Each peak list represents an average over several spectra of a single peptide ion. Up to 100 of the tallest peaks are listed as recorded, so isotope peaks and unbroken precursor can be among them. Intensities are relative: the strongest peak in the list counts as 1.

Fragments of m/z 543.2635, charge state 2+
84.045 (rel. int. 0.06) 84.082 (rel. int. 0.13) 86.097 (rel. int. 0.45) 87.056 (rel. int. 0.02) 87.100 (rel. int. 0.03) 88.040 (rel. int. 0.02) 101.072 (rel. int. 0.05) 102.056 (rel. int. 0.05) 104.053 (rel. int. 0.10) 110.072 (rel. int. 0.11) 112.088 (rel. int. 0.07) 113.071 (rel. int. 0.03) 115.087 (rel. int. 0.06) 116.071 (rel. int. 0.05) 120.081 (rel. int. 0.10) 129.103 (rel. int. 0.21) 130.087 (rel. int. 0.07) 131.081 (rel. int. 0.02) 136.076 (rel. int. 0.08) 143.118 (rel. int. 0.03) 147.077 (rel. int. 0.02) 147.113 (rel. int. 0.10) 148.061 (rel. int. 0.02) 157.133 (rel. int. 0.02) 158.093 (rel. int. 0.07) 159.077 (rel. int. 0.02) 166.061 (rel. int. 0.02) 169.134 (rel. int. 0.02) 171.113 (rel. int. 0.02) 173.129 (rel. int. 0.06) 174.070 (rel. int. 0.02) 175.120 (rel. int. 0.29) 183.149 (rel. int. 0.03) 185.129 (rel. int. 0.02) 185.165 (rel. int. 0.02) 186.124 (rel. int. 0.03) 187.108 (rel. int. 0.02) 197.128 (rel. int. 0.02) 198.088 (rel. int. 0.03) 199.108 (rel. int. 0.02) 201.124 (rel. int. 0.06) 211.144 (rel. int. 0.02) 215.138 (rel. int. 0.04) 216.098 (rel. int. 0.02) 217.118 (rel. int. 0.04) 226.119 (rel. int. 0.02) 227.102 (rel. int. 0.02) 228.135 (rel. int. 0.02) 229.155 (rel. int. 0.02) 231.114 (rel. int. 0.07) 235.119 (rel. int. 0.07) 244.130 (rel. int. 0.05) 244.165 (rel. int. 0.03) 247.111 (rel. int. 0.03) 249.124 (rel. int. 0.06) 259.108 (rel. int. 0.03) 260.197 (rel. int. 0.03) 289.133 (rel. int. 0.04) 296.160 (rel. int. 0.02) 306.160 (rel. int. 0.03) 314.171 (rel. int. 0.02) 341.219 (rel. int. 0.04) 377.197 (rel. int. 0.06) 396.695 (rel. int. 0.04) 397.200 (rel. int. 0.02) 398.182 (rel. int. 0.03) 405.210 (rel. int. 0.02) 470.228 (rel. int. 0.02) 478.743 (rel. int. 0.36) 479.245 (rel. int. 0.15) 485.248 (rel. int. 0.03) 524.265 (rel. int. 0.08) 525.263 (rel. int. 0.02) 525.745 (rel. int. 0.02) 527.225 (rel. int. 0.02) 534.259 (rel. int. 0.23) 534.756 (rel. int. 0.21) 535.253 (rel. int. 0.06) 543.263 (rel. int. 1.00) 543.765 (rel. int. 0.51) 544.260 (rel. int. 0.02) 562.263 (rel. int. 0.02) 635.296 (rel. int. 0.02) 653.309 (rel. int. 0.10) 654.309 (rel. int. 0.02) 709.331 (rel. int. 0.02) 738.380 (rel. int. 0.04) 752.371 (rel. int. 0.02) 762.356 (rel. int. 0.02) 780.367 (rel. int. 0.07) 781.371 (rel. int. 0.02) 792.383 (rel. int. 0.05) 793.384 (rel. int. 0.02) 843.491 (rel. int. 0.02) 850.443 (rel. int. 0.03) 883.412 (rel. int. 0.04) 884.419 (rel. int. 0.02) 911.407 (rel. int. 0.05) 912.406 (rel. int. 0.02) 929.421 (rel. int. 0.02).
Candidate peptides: {"EFREFAMR": 0.99}
Formula: C48H72N14O13S
Stretches of unproven order: none
Assignments: 84.05 imm(E-H2O); 102.06 a1; 104.05 imm(M); 112.09 imm(R-NH3); 120.08 imm(F); 158.09 y1-NH3; 175.12 y1; 249.12 a2; 259.11 b2-H2O; 289.13 y2-NH3; 306.16 y2; 377.20 y3; 396.70 y6-NH3++; 397.20 y6-NH3++ iso1; 405.21 y6++; 470.23 y7-NH3++; 478.74 y7++; 479.25 y7++ iso1; 524.27 y4; 525.26 y4 iso1; 534.26 parent-H2O++; 534.76 parent-H2O++ iso1; 535.25 parent-H2O++ iso2; 543.26 parent++; 543.77 parent++ iso1; 544.26 parent++ iso2; 562.26 b4; 635.30 y5-H2O; 653.31 y5; 654.31 y5 iso1; 709.33 b5; 752.37 a6; 762.36 b6-H2O; 780.37 b6; 781.37 b6 iso1; 792.38 y6-NH3; 793.38 y6-NH3 iso1; 883.41 a7; 884.42 a7 iso1; 911.41 b7; 912.41 b7 iso1

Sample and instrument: Taxonomy: Escherichia coli. Dissociation method: HCD.